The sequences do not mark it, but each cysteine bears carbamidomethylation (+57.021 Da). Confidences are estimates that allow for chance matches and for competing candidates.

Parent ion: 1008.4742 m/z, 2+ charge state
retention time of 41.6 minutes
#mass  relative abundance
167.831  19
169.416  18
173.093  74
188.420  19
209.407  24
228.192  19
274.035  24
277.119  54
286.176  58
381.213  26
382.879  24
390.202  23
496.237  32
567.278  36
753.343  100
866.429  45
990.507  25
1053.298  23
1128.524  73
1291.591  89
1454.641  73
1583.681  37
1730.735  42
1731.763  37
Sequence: TAIFEYYDFIGEADFSK
Confidence: very high, 99%
Formula: C96H130N18O30
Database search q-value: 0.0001
Precursor neutral mass: 2014.934 Da
Order taken from the database: T1-A2, D8-F9, G11-E12, F15-K17
Labelled peaks: b2 = 173.093; int. FE = 277.119; b3 = 286.176; y3 = 381.213; int. IFE = 390.202; y4 = 496.237; y5 = 567.278; y7 = 753.343; y8 = 866.429; y10 = 1128.524; y11 = 1291.591; y12 = 1454.641; y13 = 1583.681; y14 = 1730.735

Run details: Experimental condition: organism: Plasmodium falciparum; strain: NF54; extract: streptavidin pull-down of biotinylated proteins; method: nanoLC-MS/MS Orbitrap Exploris 480 DDA positive mode. Proteolytic enzyme: trypsin. Fragmentation mode: HCD.